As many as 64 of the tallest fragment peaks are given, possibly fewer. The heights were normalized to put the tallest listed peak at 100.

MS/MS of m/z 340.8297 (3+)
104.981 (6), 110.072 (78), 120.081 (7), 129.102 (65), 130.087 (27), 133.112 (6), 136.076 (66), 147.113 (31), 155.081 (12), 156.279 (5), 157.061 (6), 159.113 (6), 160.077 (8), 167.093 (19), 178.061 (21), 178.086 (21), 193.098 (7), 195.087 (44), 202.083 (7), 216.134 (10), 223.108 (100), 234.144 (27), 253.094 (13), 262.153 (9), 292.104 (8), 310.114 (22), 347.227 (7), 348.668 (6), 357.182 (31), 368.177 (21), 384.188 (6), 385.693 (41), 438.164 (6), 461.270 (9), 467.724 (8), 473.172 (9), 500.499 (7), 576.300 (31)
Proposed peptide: SYGHDINSK (very high)
Modifications: none
Molecular formula: C43H65N13O16
Calculated monoisotopic mass: 1019.4672 Da
Precursor error: +0.0 ppm
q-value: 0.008
Protein match: Multiple inositol polyphosphate phosphatase 1 (LOC106577007, A0A1S3N460)
Position in protein: 313-321
Organism: Salmo salar
Explained peaks:
110.072: imm. H
129.102: y1-H2O
130.087: y1-NH3
136.076: imm. Y
147.113: y1
167.093: internal-GH-CO
195.087: internal-GH
202.083: internal-NS
216.134: y2-H2O
223.108: a2
234.144: y2
253.094: internal-HD
310.114: internal-GHD
348.668: y6-NH3++
357.182: y6++
385.693: y7++
461.270: y4
576.300: y5

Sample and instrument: The sample material stems from Salmo salar. Sample conditions: material: blood serum. The proteins underwent trypsin digestion. MS2 spectra: HCD, acquired on Q Exactive.